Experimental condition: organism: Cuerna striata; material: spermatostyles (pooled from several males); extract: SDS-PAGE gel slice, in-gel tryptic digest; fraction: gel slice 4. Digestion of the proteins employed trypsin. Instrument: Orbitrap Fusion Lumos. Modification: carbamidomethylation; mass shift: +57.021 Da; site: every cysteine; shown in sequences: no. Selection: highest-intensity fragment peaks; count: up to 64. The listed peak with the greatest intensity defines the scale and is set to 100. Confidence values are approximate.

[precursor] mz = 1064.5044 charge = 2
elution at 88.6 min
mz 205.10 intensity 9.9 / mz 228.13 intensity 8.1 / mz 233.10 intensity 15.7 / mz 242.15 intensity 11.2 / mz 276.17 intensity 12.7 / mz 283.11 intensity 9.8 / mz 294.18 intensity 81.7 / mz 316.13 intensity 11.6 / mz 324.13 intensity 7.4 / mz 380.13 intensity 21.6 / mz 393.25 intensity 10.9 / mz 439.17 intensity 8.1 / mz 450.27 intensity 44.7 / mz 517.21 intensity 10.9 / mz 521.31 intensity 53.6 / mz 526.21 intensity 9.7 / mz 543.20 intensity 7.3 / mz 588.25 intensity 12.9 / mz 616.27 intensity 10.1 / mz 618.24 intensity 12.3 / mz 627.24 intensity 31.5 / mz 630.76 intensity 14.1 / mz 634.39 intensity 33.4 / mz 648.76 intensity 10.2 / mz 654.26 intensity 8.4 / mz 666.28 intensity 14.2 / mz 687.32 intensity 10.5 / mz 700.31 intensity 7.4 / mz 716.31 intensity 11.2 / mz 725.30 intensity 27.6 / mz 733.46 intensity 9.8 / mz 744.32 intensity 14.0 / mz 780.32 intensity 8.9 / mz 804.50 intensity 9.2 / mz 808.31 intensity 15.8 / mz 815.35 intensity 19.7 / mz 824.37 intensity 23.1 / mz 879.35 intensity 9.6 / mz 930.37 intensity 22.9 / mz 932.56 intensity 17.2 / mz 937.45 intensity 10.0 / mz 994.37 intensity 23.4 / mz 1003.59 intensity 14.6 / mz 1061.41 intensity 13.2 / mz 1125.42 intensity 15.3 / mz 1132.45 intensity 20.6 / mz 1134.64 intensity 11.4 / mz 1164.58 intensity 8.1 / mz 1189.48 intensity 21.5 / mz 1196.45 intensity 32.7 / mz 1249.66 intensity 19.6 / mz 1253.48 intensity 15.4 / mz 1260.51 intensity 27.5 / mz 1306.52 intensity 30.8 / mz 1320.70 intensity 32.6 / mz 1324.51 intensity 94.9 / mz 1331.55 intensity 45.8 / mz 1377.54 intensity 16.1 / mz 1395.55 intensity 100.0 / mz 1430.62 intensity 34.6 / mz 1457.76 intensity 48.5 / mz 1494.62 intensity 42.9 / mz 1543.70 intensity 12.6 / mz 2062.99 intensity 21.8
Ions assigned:
205.10: a2
228.13: internal-AGV
233.10: b2
242.15: internal-AAV
276.17: y2-H2O
294.18: y2
316.13: b3-CH4SO
324.13: internal-HAD
380.13: b3
393.25: y3
439.17: internal-M[Oxidation]YQ
450.27: y4
521.31: y5
618.24: b11-H2O^2
627.24: b11^2
634.39: y6
733.46: y7
744.32: b6-CH4SO
780.32: a6
804.50: y8
808.31: b6
815.35: b7-CH4SO
879.35: b7
930.37: b8-CH4SO
932.56: y10
994.37: b8
1003.59: y11
1061.41: b9-CH4SO
1125.42: b9
1132.45: b10-CH4SO
1134.64: y12
1189.48: b11-CH4SO
1196.45: b10
1249.66: y13
1253.48: b11
1260.51: b12-CH4SO
1320.70: y14
1324.51: b12
1331.55: b13-CH4SO
1377.54: b13-H2O
1395.55: b13
1430.62: b14-CH4SO
1457.76: y15
1494.62: b14
1543.70: b15-CH4SO
Potential peptides: {"TMM[Oxidation]YQHADMAGAAVIAGVFK": 0.98}
Elemental formula: C93H146N24O27S3; Error: -0.4 ppm; Share of listed intensity explained: 82%; Bonds covered: 16 of 19